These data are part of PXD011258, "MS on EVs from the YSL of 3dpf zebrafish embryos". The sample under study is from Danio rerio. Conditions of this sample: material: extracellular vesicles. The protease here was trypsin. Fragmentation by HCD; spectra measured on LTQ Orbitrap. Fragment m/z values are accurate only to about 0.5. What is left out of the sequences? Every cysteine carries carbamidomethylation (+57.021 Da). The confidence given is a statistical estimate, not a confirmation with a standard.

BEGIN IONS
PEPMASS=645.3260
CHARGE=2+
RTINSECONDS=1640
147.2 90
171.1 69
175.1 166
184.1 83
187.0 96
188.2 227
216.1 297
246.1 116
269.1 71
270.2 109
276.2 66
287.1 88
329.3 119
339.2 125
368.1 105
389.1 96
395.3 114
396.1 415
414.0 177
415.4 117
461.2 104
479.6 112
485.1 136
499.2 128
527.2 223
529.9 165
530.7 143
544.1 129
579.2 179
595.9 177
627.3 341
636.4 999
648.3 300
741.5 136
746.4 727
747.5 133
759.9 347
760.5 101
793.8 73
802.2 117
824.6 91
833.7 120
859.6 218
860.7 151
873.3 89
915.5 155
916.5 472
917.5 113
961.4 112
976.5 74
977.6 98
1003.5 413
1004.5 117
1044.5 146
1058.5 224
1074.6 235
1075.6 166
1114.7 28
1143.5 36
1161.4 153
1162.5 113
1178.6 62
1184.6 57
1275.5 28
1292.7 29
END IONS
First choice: QSASGLVGQESAR
Confidence in the match: 99%
Mods: none
Monoisotopic mass: 1288.6371 Da
Precursor mass error: +0.2 ppm
Matched intensity: 49%
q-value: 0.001
Protein match: RuvB-like 1 (ruvbl1, Q8AWW7)
Residues: 34-46
Protein's organism: Danio rerio
Matched peaks: 175.1 [y(1)], 188.2 [a(2)], 216.1 [b(2)], 246.1 [y(2)], 269.1 [b(3)-H2O], 270.2 [b(3)-NH3], 287.1 [b(3)], 527.2 [b(6)-NH3], 544.1 [b(6)], 636.4 [p-H2O(2+)], 746.4 [y(7)], 747.5 [y(7) 13C], 859.6 [y(8)], 860.7 [y(8) 13C], 916.5 [y(9)], 917.5 [y(9) 13C], 1003.5 [y(10)], 1004.5 [y(10) 13C], 1044.5 [b(11)], 1074.6 [y(11)], 1075.6 [y(11) 13C], 1143.5 [y(12)-H2O]